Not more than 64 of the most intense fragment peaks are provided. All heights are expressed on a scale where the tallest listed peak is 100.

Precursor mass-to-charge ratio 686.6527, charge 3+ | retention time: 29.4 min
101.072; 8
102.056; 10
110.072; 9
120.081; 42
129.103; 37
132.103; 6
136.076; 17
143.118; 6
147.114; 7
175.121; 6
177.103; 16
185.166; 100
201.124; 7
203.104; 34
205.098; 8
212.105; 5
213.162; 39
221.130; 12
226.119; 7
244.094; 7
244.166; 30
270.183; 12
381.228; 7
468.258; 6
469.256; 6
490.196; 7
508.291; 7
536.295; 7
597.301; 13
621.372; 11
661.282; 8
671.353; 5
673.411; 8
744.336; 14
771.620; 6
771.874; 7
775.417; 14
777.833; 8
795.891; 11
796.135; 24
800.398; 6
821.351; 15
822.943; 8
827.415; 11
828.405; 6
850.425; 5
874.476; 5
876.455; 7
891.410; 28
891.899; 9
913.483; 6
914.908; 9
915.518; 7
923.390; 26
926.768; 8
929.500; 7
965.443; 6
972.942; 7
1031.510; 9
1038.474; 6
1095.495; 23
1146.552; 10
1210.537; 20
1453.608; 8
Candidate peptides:
  IVGFSTDQDGFFM(ox)ESHPK: 0.99
Chemical formula: C92H132N22O30S
Monoisotopic mass: 2056.9200 Da
Mass error: +7.9 ppm
Intensity explained: 62%
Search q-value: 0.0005
Protein: Heterodisulfide reductase subunit A (SAMN02745219_00919, A0A1M6DHM5)
Order not shown by the fragments: D7-Q8
Peaks accounted for:
101.072; 8 Imm-Q
102.056; 10 Imm-E
110.072; 9 Imm-H
120.081; 42 Imm-F
129.103; 37 y1-H2O
132.103; 6 ?
136.076; 17 ?
143.118; 6 ?
147.114; 7 y1
175.121; 6 ?
177.103; 16 internal GF-CO
185.166; 100 a2
201.124; 7 ?
203.104; 34 ?
205.098; 8 internal GF
212.105; 5 ?
213.162; 39 b2
221.130; 12 ?
226.119; 7 y4-NH3(2+)
244.094; 7 internal DQ
244.166; 30 y2
270.183; 12 b3
381.228; 7 y3
468.258; 6 y4
469.256; 6 ?
490.196; 7 ?
508.291; 7 ?
536.295; 7 ?
597.301; 13 y5
621.372; 11 ?
661.282; 8 y11-NH3(2+)
671.353; 5 ?
673.411; 8 ?
744.336; 14 y6
771.620; 6 ?
771.874; 7 ?
775.417; 14 ?
777.833; 8 y13(2+)
795.891; 11 ?
796.135; 24 ?
800.398; 6 ?
821.351; 15 y14(2+)
822.943; 8 ?
827.415; 11 ?
828.405; 6 ?
850.425; 5 ?
874.476; 5 ?
876.455; 7 ?
891.410; 28 y7
891.899; 9 ?
913.483; 6 ?
914.908; 9 ?
915.518; 7 ?
923.390; 26 y16(2+)
926.768; 8 ?
929.500; 7 ?
965.443; 6 ?
972.942; 7 y17(2+)
1031.510; 9 ?
1038.474; 6 y8
1095.495; 23 y9
1146.552; 10 ?
1210.537; 20 y10
1453.608; 8 y12

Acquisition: The sample was taken from Desulfofundulus sp. TPOSR. The proteins were cleaved with trypsin. Fragmentation: HCD; instrument: Orbitrap Exploris 480.